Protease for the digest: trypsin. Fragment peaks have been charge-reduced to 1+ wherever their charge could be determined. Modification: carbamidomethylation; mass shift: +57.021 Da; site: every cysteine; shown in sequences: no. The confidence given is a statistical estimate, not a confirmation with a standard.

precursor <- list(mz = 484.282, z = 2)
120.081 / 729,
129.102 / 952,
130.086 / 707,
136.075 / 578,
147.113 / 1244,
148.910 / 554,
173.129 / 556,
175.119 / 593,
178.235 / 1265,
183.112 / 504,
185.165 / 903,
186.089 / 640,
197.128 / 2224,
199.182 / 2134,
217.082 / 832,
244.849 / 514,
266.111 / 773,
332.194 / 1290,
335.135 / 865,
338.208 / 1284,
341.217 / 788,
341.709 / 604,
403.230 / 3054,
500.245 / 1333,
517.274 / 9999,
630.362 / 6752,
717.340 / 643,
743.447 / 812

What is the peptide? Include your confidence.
{"[Gln->pyro-Glu]-QILLNAGQK": "99%"}

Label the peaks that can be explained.
129.10 -> y1-H2O, 130.09 -> y1-NH3, 147.11 -> y1, 186.09 -> int NA, 197.13 -> a2, 332.19 -> y3, 338.21 -> b3, 341.22 -> int LLN, 403.23 -> y4, 500.25 -> y5-NH3, 517.27 -> y5, 630.36 -> y6, 743.45 -> y7

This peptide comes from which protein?
Uncharacterized protein LOC118282435 (LOC118282435, A0A9R0E1I0, Spodoptera frugiperda), residues 585 to 593; it is shared, with other genes numbering 2.

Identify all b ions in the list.
b3.

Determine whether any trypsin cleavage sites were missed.
No missed sites.

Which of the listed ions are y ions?
y1, y3, y4, y5, y6 and y7.